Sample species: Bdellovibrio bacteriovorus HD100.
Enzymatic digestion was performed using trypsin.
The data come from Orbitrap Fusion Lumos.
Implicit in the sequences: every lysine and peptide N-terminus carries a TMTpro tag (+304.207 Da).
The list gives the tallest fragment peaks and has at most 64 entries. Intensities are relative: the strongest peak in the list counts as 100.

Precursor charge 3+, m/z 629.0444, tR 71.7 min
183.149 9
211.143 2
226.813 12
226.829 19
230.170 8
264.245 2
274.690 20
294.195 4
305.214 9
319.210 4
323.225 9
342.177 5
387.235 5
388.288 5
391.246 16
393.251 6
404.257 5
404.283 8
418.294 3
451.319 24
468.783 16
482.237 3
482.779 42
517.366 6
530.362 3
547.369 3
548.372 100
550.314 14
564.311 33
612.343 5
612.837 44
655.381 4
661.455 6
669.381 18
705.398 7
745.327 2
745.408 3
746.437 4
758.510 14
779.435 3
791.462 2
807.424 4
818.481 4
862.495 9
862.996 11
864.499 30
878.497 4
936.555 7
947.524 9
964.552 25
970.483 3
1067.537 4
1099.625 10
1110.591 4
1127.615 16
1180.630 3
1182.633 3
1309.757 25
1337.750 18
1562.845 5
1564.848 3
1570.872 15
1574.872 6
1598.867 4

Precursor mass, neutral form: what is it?
Evaluating 3 × (m/z − 1.00728) gives 1884.111 Da.

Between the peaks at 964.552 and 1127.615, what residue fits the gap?
A difference of 163.063 is observed; it matches tyrosine (Y), residue mass 163.063.

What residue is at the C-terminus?
That is lysine (K).

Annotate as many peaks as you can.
{"y1 +K": 451.319, "y2 +P": 548.372, "y2++": 274.690, "y3 +L": 661.455, "y4 +P": 758.510, "b5": 964.552, "b5++": 482.779, "b6 +Y": 1127.615, "b6++": 564.311, "b7++ +P": 612.837, "b8 +L": 1337.750, "b8++": 669.381, "y2-H2O": 530.362, "b3-NH3": 705.398, "b4-NH3": 818.481, "b5-NH3": 947.524, "b6-NH3": 1110.591, "a5": 936.555, "a6": 1099.625, "a8": 1309.757, "internal-PL-CO": 183.149, "internal-PL": 211.143, "whole tag": 305.214}

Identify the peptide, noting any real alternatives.
#1 RFNLEYPLPK	high, 99%

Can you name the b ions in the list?
b5, b6, b7 and b8.